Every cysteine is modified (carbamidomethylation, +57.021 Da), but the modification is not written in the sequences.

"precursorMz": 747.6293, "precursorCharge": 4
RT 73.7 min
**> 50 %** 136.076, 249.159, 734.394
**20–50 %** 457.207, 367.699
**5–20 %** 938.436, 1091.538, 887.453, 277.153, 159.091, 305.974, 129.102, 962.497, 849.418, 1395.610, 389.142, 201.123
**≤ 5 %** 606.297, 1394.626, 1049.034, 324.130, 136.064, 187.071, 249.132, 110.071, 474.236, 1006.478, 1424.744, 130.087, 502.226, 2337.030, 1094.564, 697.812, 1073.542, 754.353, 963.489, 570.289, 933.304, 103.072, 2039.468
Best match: YLSDWILHGEPPFDLIELDPNRYGK
Certainty: strong
PTMs: none | Elemental formula: C140H203N33O40 | Theoretical neutral mass: 2986.4865 Da | Intensity explained: 82% | Bond coverage: 7 of 24 | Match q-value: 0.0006 | Species: Homo sapiens | Observed mass: 2986.488 Da | Residues whose order the peaks leave open: Y1-L2, S3-L7, H8-E10, P11-I16, P20-K25
Annotated peaks:
- Y immonium, 136.076
- a2, 249.159
- y6, 734.394
- internal PPFD, 457.207
- y6(2+), 367.699
- y9, 1091.538
- y15(2+), 887.453
- b2, 277.153
- W immonium, 159.091
- y1-18, 129.102
- y8, 962.497
- y7, 849.418
- internal SDW, 389.142
- internal LS, 201.123
- y18(2+), 1049.034
- internal HGE, 324.130
- internal GE, 187.071
- H immonium, 110.071
- y1-17, 130.087
- internal LSDW, 502.226
- y9-18, 1073.542
- internal PPFDL, 570.289

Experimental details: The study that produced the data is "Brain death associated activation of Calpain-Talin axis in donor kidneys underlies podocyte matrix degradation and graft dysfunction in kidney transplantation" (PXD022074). The sample originates from Homo sapiens. Peptides were generated by digestion with trypsin. Acquisition instrument: Q Exactive HF.